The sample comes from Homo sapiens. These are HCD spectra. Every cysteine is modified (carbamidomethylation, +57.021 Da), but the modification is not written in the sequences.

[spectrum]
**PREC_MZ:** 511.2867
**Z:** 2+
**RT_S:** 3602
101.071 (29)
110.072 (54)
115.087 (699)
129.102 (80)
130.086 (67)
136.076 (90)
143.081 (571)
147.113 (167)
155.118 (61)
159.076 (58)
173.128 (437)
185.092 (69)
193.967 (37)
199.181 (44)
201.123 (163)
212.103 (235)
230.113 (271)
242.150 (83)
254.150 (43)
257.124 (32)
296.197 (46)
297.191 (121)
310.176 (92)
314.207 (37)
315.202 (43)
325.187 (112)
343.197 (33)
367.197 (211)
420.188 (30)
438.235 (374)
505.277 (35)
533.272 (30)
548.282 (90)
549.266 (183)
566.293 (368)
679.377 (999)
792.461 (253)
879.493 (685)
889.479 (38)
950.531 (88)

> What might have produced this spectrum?
#1 AASLLQAGYK	firm, 99%

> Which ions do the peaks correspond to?
mz,ion
147.113,y1
310.176,y2
367.197,y3
438.235,y4
566.293,y5
679.377,y6
792.461,y7
879.493,y8
950.531,y9
143.081,b2
230.113,b3
343.197,b4
129.102,y1-H2O
130.086,y1-NH3
549.266,y5-NH3
212.103,b3-H2O
325.187,b4-H2O
115.087,a2
315.202,a4
159.076,internal-AS
173.128,internal-SL-CO
201.123,internal-SL
242.150,internal-LQ
257.124,internal-QAG
296.197,internal-SLL-H2O
314.207,internal-SLL
420.188,internal-QAGY
101.071,Imm-Q
136.076,Imm-Y

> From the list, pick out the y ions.
y1, y2, y3, y4, y5, y6, y7, y8 and y9.

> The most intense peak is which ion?
m/z 679.377 is identified as y6, representing the last 6 residues (LQAGYK), charge 1+.